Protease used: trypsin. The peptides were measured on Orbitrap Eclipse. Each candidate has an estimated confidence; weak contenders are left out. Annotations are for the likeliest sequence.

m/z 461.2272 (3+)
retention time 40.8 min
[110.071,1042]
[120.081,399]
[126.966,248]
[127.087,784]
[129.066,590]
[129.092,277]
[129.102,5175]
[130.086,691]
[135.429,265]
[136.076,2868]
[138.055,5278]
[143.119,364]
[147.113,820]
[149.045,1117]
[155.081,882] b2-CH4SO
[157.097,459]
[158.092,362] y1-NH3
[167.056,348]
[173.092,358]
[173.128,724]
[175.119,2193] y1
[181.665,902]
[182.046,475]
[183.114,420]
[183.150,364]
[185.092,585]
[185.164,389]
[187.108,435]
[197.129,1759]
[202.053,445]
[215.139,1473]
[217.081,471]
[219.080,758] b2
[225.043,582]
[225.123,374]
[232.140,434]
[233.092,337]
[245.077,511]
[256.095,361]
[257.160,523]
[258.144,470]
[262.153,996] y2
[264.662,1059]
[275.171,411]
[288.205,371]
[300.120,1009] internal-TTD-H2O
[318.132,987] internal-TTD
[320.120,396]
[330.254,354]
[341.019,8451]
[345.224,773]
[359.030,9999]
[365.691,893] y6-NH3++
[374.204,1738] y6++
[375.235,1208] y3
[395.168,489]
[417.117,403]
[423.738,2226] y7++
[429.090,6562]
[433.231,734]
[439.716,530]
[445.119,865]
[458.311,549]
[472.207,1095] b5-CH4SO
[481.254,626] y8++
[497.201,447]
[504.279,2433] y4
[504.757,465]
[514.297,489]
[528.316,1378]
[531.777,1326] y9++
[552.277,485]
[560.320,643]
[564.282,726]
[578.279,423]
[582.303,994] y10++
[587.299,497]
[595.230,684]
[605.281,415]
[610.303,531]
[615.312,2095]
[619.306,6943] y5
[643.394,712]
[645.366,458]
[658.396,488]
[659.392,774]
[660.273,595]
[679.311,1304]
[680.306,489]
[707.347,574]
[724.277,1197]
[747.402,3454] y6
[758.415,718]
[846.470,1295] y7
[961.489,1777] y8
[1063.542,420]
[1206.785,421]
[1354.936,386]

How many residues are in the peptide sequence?
Length: 12 residues.

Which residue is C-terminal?
The residue is arginine (R).

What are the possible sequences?
* AM[+15.9949]TTDVKDELSR: firm

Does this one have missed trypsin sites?
Missed after K7; count 1.

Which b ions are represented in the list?
b2.

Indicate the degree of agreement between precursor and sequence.
Theory gives m/z 461.2258; the error is then +3.1 ppm.

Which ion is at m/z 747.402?
m/z 747.402: y6, the last 6 residues (KDELSR), charge 1+.